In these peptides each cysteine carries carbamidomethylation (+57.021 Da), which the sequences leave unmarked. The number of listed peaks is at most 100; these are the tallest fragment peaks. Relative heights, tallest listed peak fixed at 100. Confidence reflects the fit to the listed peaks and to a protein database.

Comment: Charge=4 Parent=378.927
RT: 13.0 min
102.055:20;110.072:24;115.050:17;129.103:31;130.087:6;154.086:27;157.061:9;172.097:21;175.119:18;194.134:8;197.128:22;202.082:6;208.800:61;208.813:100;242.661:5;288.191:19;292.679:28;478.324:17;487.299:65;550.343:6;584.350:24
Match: SNMDHTNEPPSKR (confidence 90%)
Modifications: none; Molecular formula: C60H97N21O23S; Intensity explained: 35%; Backbone bonds with an ion: 4 of 12
Marked peaks: y1+ at 175.12 | y4+ at 487.30 | y5+ at 584.35 | y5++ at 292.68 | b2+ at 202.08 | immonium E at 102.06 | immonium H at 110.07

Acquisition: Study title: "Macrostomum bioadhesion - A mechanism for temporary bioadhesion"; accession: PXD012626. Sample: Macrostomum lignano. The sample: strain: DV1; material: tail tissue; extract: deglycosylated. Proteins were proteolysed with trypsin. The instrument in this experiment was Q Exactive; ions were fragmented by HCD.